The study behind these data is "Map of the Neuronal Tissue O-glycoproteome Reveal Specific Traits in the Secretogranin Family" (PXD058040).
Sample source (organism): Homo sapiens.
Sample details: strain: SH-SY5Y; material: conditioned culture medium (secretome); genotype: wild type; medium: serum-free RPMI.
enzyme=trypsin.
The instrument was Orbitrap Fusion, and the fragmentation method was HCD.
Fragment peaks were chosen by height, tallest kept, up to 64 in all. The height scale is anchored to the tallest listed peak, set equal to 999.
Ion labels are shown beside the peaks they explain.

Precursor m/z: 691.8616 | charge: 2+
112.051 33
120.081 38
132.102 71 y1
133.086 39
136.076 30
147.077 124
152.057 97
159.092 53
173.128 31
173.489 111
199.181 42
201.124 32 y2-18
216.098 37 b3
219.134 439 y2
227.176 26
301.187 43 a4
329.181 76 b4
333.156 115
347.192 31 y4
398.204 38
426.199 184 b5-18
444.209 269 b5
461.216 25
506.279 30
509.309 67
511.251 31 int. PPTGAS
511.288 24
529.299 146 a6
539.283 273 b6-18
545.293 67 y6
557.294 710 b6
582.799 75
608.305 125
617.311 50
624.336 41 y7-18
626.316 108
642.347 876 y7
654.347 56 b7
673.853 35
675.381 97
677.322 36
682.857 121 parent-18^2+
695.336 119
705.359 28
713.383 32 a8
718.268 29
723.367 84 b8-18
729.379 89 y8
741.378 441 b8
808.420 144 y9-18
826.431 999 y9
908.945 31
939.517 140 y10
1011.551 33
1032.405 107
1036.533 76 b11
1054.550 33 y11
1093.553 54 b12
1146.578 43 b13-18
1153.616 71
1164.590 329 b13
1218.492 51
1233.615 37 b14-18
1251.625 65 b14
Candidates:
- TGGLDLPSPPTGASL | confident, 99%
Mods: none
Formula: C60H99N15O22
Calculated mass: 1381.7089 Da
Mass error: -0.2 ppm
Matched intensity: 76%
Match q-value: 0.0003
Protein: Procollagen C-endopeptidase enhancer 1 (PCOLCE, Q15113)
Protein positions: 366-380
Measured neutral mass: 1381.709 Da
Specificity: one end was not made by the enzyme
Order not fixed by the main ion series: T1-G3, P10-T11